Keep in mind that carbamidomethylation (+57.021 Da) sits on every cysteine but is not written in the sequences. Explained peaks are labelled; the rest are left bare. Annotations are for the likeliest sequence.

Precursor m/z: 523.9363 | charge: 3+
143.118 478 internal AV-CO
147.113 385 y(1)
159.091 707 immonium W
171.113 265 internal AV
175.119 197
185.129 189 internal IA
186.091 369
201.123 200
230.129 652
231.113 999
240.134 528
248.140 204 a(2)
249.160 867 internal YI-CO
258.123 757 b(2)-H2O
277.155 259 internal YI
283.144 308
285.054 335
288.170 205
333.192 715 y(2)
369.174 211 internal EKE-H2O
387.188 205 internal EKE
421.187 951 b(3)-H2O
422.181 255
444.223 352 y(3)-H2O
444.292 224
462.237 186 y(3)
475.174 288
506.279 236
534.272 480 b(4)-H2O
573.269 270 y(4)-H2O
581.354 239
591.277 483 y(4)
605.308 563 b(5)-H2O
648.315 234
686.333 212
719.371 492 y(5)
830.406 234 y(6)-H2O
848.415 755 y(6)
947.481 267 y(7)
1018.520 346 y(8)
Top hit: QFYIAVEKEEWK, probability 0.99
Modified residues: none
Molecular formula: C75H108N16O21
Theoretical neutral mass: 1568.7875 Da
Cleavages seen: 8 of 11
Organism: Madurella mycetomatis
Observed mass: 1568.787 Da

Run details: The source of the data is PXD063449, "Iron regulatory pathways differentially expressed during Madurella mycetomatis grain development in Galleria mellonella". Sample origin: Madurella mycetomatis. The sample: strain: MM55; material: mycelia; treatment: iron limitation; time: 7 days; medium: iron-deplete yeast nitrogen base with glucose and glutamine, pH 6.5; extract: SDS lysate, FASP tryptic digest. Protein cleavage by trypsin. The measurements used Q Exactive as the mass spectrometer and HCD for fragmentation.